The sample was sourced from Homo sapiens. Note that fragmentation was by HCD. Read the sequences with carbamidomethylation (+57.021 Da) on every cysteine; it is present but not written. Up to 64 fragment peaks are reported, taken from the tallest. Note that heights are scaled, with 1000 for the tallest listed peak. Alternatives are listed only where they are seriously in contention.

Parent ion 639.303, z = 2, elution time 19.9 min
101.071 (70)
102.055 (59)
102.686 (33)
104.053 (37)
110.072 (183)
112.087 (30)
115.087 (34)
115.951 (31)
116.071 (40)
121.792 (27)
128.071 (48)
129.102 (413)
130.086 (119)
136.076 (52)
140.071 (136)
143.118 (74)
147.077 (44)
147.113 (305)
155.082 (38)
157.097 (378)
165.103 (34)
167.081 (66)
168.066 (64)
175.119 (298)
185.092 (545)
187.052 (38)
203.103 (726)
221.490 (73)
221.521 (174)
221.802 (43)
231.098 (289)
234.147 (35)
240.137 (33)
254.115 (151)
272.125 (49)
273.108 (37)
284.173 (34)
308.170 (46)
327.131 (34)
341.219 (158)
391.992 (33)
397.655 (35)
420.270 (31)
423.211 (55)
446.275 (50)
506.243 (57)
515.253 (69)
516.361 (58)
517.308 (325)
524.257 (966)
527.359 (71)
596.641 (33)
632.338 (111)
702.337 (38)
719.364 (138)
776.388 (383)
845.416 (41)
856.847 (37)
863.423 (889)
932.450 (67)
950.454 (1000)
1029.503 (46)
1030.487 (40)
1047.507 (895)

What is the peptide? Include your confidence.
TEPSSGSDAASIR, 99%

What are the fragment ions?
{"102.055": "imm(E)", "112.087": "imm(R-NH3)", "157.097": "internal PS-CO", "167.081": "internal PS-H2O", "175.119": "y1", "185.092": "internal PS", "203.103": "a2", "231.098": "b2", "254.115": "internal PSS-H2O", "272.125": "internal PSS", "423.211": "y9-H2O^2", "446.275": "y4", "515.253": "y11-H2O^2", "517.308": "y5", "524.257": "y11^2", "632.338": "y6", "702.337": "y7-NH3", "719.364": "y7", "776.388": "y8", "845.416": "y9-H2O", "863.423": "y9", "932.450": "y10-H2O", "950.454": "y10", "1029.503": "y11-H2O", "1030.487": "y11-NH3", "1047.507": "y11"}

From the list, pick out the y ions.
y1, y4, y5, y6, y7, y8, y9, y10 and y11.

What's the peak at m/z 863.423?
m/z 863.423 = y9; the last 9 residues (SGSDAASIR), charge 1+.

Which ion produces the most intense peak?
m/z 950.454 represents y10, namely the last 10 residues (SSGSDAASIR), charge 1+.